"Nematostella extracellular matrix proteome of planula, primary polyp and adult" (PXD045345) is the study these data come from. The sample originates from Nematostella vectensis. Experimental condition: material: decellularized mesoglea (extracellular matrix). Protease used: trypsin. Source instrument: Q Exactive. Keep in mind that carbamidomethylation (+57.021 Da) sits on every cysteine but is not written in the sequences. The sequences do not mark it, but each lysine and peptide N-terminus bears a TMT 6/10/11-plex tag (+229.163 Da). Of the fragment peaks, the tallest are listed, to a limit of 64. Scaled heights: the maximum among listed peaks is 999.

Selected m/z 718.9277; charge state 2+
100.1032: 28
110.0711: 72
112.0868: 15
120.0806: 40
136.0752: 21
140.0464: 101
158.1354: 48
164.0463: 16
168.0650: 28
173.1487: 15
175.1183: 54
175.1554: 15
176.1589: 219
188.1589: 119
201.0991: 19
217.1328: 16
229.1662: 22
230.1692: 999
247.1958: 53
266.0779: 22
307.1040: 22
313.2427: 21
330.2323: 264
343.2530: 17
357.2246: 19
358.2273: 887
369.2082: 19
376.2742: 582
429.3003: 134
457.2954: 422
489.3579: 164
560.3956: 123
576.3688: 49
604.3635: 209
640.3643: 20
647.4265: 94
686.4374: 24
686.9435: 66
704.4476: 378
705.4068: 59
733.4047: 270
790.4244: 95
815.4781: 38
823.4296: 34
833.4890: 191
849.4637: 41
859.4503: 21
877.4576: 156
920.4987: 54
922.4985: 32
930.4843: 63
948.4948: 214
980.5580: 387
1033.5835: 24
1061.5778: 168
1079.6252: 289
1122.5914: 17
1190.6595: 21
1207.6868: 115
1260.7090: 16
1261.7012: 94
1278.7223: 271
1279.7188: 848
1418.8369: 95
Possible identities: {"QVFEGSAIK": "almost certain"}
Mods: only the fixed ones | Formula: C60[13C]8H111N13[15N]2O18 | Calculated monoisotopic mass: 1435.8441 Da | Intensity explained: 71% | Cleavages seen: 8 of 8 | Species: Nematostella vectensis | Neutral mass: 1435.841 Da | Residues the ladder does not order: none
Peak annotations: 120.0806 (F immonium) | 230.1692 (cleaved tag) | 330.2323 (a1) | 358.2273 (b1) | 376.2742 (y1) | 429.3003 (a2) | 457.2954 (b2) | 489.3579 (y2) | 560.3956 (y3) | 576.3688 (a3) | 604.3635 (b3) | 647.4265 (y4) | 686.4374 (y5-H2O) | 704.4476 (y5) | 705.4068 (a4) | 733.4047 (b4) | 790.4244 (b5) | 815.4781 (y6-H2O) | 833.4890 (y6) | 849.4637 (a6) | 859.4503 (b6-H2O) | 877.4576 (b6) | 920.4987 (a7) | 930.4843 (b7-H2O) | 948.4948 (b7) | 980.5580 (y7) | 1033.5835 (a8) | 1061.5778 (b8) | 1079.6252 (y8)